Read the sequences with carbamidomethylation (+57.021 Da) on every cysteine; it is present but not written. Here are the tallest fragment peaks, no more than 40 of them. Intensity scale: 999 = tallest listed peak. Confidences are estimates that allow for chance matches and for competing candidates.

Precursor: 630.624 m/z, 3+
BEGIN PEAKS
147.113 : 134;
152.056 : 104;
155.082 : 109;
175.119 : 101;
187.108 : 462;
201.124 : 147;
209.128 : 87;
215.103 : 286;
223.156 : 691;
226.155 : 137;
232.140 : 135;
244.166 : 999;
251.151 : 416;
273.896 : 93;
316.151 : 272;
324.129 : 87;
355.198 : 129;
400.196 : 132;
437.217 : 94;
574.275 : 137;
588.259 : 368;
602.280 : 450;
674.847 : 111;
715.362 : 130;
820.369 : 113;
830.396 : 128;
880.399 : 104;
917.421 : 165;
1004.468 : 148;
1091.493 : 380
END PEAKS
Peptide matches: {"HIADHGPASSSDLGGDEPK": "high, 99%"}
Mods: none
Elemental formula: C78H120N24O31
Monoisotopic mass: 1888.8551 Da
Cleavages seen: 13 of 18
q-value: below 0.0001
Precursor neutral mass: 1888.850 Da
Stretches of unproven order: H1-I2, A3-D4, P7-A8, G14-D16
Fragment matches:
BEGIN PEAKS
147.113 : 134 y1;
152.056 : 104 unassigned;
155.082 : 109 GP internal;
175.119 : 101 unassigned;
187.108 : 462 y3²⁺;
201.124 : 147 unassigned;
209.128 : 87 unassigned;
215.103 : 286 unassigned;
223.156 : 691 a2;
226.155 : 137 y2-H2O;
232.140 : 135 unassigned;
244.166 : 999 y2;
251.151 : 416 b2;
273.896 : 93 unassigned;
316.151 : 272 b6²⁺;
324.129 : 87 ADH internal;
355.198 : 129 y3-H2O;
400.196 : 132 b8²⁺;
437.217 : 94 b4;
574.275 : 137 b5;
588.259 : 368 b12²⁺;
602.280 : 450 y6;
674.847 : 111 unassigned;
715.362 : 130 y7;
820.369 : 113 y17²⁺;
830.396 : 128 y8;
880.399 : 104 unassigned;
917.421 : 165 y9;
1004.468 : 148 y10;
1091.493 : 380 y11
END PEAKS

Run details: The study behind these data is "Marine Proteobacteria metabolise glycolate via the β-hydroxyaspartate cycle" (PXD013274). The origin of the sample is Paracoccus denitrificans PD1222. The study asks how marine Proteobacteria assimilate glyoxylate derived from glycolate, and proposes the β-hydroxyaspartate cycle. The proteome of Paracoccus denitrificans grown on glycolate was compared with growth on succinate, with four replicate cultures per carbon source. Sample details: strain: PD1222; material: cells; time: mid-exponential phase; extract: SDS lysate, tryptic peptides (SP3). Protease for the digest: trypsin. The mass spectrometer used for acquisition was Q Exactive.